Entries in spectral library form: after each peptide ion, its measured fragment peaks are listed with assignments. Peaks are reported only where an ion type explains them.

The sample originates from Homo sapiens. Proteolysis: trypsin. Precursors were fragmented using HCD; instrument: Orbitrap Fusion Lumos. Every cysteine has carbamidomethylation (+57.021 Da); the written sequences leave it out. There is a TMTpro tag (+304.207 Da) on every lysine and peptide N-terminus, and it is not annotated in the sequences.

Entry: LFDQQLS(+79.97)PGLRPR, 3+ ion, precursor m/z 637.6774
120.080  12 <imm(F)>
175.118  18 <y1>
214.639  15 <y3²⁺>
244.092  11 <int. DQ>
272.171  59 <y2>
305.214  10 <tag ion>
339.705  17 <y6-NH3²⁺>
348.218  235 <y6²⁺>
382.729  16 <y7-H3PO4²⁺>
418.298  52 <b1>
439.271  23 <y8-H3PO4²⁺>
565.366  43 <b2>
567.329  158 <y10-H3PO4²⁺>
581.351  17 <y5-NH3>
598.378  10 <y5>
605.017  1000 <precursor-H3PO4³⁺>
678.403  14 <y6-NH3>
680.393  123 <b3>
695.430  26 <y6>
698.377  15 <y12-H3PO4²⁺>
764.451  25 <y7-H3PO4>
771.439  26 <b11-H3PO4²⁺>
808.451  44 <b4>
877.534  27 <y8-H3PO4>
936.509  37 <b5>
1005.593  10 <y9-H3PO4>
1118.614  60 <b7-H3PO4>
1133.649  10 <y10-H3PO4>
Chance of being right: 99%